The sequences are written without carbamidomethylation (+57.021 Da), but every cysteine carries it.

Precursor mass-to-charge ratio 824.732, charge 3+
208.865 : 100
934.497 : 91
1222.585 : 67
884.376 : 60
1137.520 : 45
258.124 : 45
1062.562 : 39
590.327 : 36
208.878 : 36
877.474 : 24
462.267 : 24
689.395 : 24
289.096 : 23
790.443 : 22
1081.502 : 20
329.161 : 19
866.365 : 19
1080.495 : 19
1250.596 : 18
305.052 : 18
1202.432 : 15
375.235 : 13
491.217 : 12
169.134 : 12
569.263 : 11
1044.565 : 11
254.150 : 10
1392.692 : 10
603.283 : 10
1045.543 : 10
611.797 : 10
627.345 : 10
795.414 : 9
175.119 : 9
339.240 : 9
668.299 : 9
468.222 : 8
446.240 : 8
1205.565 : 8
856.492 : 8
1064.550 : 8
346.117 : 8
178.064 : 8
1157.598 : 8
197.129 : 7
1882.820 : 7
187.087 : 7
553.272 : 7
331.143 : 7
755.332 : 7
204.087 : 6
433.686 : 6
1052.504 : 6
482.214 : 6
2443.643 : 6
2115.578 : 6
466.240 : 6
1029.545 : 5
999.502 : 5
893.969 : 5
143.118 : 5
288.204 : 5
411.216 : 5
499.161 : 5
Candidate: SLQHSDSEPVGICQGSTVQSSLR - 99%
Mods: only the fixed ones | Formula: C100H166N32O39S | Theoretical neutral mass: 2471.1711 Da | Explained intensity: 64% | Backbone bonds with an ion: 19 of 22 | Protein match: Fetuin-B (Fetub, Q9QXC1) | Protein positions: 225-247 | Taxon: Mus musculus
Assignments: 169.134 internal-PV-28; 175.119 y(1); 197.129 internal-PV; 254.150 internal-PVG; 288.204 y(2); 289.096 internal-CQ; 331.143 internal-GIC; 346.117 internal-CQG; 375.235 y(3); 433.686 b(8)-18^2; 462.267 y(4); 466.240 b(4); 482.214 b(9)-18^2; 491.217 b(9)^2; 553.272 b(5); 569.263 b(11)^2; 590.327 y(5); 603.283 y(11)-17^2; 611.797 y(11)^2; 668.299 b(6); 689.395 y(6); 755.332 b(7); 790.443 y(7); 866.365 b(8)-18; 877.474 y(8); 884.376 b(8); 934.497 y(9); 1052.504 a(10); 1062.562 y(10); 1080.495 b(10); 1081.502 b(10) M+1; 1137.520 b(11); 1205.565 y(11)-17; 1222.585 y(11); 1250.596 b(12); 1392.692 y(13)

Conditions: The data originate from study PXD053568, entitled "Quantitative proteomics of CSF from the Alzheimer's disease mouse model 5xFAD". The sample comes from Mus musculus. Digestion of the proteins employed trypsin. Precursors were fragmented using HCD; instrument: Q Exactive HF.